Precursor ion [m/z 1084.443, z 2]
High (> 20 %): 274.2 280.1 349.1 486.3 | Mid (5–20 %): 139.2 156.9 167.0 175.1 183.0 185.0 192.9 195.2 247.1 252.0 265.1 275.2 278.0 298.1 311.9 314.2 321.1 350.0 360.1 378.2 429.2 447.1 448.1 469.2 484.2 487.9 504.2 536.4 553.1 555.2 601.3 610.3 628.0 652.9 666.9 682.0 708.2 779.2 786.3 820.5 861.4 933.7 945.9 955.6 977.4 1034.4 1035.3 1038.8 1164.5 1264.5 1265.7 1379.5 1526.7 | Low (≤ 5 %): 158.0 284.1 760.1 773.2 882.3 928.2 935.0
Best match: S(+79.97)PLS(+79.97)PFDTETFNWPDVR
Est. probability: 99%
Mods: phosphorylation on S1 and phosphorylation on S4; Molecular formula: C92H132N22O35P2; Calculated monoisotopic mass: 2166.8701 Da; Matched intensity: 49%; Bond coverage: 10 of 16; Organism: Mus musculus; Order taken from the database: S1-P2, S4-P5, T8-E9, T10-F11, N12-W13, P14-D15
Fragment ions: y2 = 274.2 | b3-H3PO4 = 280.1 | y4 = 486.3 | y1 = 175.1 | y6 = 786.3 | b2-H3PO4 = 167.0 | b3-H2O = 360.1 | y11 = 1379.5 | b3 = 378.2 | y8 = 1034.4 | y10 = 1264.5 | y4-NH3 = 469.2 | b4-H3PO4 = 447.1 | y8 13C = 1035.3 | y12 = 1526.7 | b2 = 265.1 | a8 = 977.4 | b2-H2O = 247.1

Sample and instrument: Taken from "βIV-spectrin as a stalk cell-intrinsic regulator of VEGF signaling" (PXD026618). Material from Mus musculus was analysed. Experimental condition: material: endothelial cells; extract: phosphopeptide enrichment, TiO2. The spectra were recorded on Orbitrap Fusion Lumos. The fragment scans are low resolution (about ±0.5 m/z).